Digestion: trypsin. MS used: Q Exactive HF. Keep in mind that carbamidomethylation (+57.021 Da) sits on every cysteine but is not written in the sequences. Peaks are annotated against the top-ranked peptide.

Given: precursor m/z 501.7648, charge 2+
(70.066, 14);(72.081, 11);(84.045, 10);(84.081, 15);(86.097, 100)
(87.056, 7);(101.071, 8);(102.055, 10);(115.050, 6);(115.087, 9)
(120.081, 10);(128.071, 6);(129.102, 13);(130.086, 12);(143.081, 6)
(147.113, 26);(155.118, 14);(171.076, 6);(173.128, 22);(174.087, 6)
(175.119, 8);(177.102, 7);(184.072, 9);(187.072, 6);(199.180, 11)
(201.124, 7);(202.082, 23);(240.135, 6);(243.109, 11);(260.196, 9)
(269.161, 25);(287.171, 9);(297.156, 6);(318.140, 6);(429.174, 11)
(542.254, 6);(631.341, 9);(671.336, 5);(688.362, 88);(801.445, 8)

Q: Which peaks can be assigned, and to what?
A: {"imm E-H2O": 84.045, "imm K-NH3": 84.081, "imm L/I": 86.097, "a2": 87.056, "imm Q": 101.071, "imm E": 102.055, "b2": 115.050, "y1-H2O": 129.102, "y1-NH3": 130.086, "y1": 147.113, "internal SL-CO": 173.128, "a3": 174.087, "b3-H2O": 184.072, "internal GE": 187.072, "internal SL": 201.124, "b3": 202.082, "internal NQ": 243.109, "y2": 260.196, "b4-H2O": 297.156, "internal GENQ": 429.174, "y5": 631.341, "y6-NH3": 671.336, "y6": 688.362, "y7": 801.445}

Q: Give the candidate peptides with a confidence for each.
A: GGSLGENQIK - almost certain

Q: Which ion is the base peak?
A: The ion imm L/I gives the peak at m/z 86.097; it corresponds to the immonium ion of leucine or isoleucine.

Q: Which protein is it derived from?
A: Caldesmon 1 (Cald1, E9QA16), residues 198 to 207.

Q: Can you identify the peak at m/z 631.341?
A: m/z 631.341 represents y5, namely the last 5 residues (ENQIK), charge 1+.